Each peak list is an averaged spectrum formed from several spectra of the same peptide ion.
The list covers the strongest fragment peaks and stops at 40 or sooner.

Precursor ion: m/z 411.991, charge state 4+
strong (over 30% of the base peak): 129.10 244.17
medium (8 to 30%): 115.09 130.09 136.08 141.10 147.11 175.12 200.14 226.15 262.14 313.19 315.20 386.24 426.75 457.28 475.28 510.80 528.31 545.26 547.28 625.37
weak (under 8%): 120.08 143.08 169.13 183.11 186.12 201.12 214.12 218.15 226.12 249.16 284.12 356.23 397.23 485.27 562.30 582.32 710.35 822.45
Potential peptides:
- [+57.0215]-AKPVEKAAPAPAAAAPK (0.65)
- AKPVE[+57.0215]KAAPAPAAAAPK (0.30)
The peaks do not settle the modification site.
Protein's organism: Escherichia coli
Interpreted peaks (top candidate): {"115.09": "int(AA-CO)", "120.08": "b2-H2O++", "129.10": "y1-H2O", "130.09": "y1-NH3", "143.08": "int(AA)", "147.11": "y1", "200.14": "int(KA)", "214.12": "int(AAA)", "226.15": "y2-H2O", "244.17": "y2", "313.19": "y7++", "315.20": "y3", "386.24": "y4", "397.23": "y9++", "426.75": "b8++", "457.28": "y5", "475.28": "b9++", "510.80": "b10++", "528.31": "y6", "582.32": "b5", "625.37": "y7"}

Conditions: Source species: Escherichia coli. Fragmentation type: HCD.